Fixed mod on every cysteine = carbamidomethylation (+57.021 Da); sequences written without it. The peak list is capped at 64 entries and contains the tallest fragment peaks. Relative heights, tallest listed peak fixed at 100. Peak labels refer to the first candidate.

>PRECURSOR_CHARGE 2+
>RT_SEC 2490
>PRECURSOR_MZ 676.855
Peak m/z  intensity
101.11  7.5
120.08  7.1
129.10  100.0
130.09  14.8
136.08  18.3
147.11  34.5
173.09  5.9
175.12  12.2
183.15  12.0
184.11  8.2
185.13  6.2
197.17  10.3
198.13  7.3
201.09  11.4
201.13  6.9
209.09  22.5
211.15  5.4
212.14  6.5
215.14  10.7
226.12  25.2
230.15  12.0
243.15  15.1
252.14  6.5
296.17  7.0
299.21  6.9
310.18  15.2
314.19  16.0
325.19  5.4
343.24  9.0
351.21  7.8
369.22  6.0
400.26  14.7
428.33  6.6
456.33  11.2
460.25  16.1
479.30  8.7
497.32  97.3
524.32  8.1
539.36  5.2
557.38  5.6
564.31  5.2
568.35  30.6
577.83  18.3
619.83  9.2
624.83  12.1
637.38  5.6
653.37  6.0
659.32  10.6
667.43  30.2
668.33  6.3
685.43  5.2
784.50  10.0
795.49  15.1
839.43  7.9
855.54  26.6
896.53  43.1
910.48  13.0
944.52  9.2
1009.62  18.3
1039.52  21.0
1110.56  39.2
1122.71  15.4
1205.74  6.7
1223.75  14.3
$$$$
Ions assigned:
147.11 y1
310.18 y2
524.32 y4
839.43 y6
910.48 y7
1039.52 y8
1110.56 y9
619.83 y10 2+
243.15 b2
314.19 b3
129.10 y1-H2O
130.09 y1-NH3
226.12 b2-NH3
296.17 b3-H2O
101.11 K immonium
136.08 Y immonium
Top candidate: NKAEAWETLYK
Reliability: 99%
Runners-up: none
Theoretical neutral mass: 1351.6772 Da
Backbone bonds with an ion: 8 of 10
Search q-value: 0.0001
Order not fixed by the main ion series: W6-E7, T8-L9
Further peaks fit a co-eluting peptide: KTLLTQVAPPGVK/2 at m/z 676.43, with b2 230.15, b3 343.24, y4 400.26, b4 456.33, y5 497.32, y6 568.35, y7 667.43, b6 685.43, b7 784.50, y8 795.49, b8 855.54, y9 896.53, y10 1009.62, y11 1122.71, b12 1205.74, y12 1223.75

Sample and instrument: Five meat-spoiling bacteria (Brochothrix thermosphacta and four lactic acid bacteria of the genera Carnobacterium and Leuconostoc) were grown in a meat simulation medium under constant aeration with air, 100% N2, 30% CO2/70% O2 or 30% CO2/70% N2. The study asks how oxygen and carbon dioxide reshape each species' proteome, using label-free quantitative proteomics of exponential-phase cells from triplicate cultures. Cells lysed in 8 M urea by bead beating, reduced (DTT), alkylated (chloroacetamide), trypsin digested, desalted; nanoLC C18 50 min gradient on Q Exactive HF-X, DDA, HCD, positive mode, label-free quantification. The proteins were cleaved with trypsin. Acquired on Q Exactive HF-X with HCD.